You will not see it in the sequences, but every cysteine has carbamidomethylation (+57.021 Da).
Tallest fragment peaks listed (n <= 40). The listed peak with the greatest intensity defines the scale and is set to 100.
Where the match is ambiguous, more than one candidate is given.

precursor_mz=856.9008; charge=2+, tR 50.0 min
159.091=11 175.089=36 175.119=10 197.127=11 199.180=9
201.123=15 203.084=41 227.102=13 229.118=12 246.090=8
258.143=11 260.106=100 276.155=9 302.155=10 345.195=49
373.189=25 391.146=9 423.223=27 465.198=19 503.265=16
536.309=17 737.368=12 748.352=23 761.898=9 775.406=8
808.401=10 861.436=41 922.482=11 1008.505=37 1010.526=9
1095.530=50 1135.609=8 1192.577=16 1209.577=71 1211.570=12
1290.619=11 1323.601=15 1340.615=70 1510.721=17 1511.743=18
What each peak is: 276.155 -> y2 +EK | 423.223 -> y3 +F | 536.309 -> y4 +I | 748.352 -> y6 +N[Ammonia-loss]D | 861.436 -> y7 +I | 1008.505 -> y8 +F | 1095.530 -> y9 +S | 1209.577 -> y10 +N | 1340.615 -> y11 +M | 1510.721 -> y13 +GI | 203.084 -> b2 +AM | 260.106 -> b3 +G | 373.189 -> b4 +I | 258.143 -> y2-H2O | 1323.601 -> y11-NH3 | 175.089 -> a2 | 345.195 -> a4 | 201.123 -> internal-DI-CO | 229.118 -> internal-DI | 246.090 -> internal-MN | 302.155 -> internal-MGI
Top candidate: AMGIMNSFIN[Ammonia-loss]DIFEK [0.75]
Neutral mass: 1711.787 Da

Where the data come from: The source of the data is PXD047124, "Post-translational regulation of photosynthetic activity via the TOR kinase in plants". The sample analysed here came from Nicotiana benthamiana. The protease here was trypsin. The mass spectrometer used was Q Exactive, with HCD as the fragmentation method.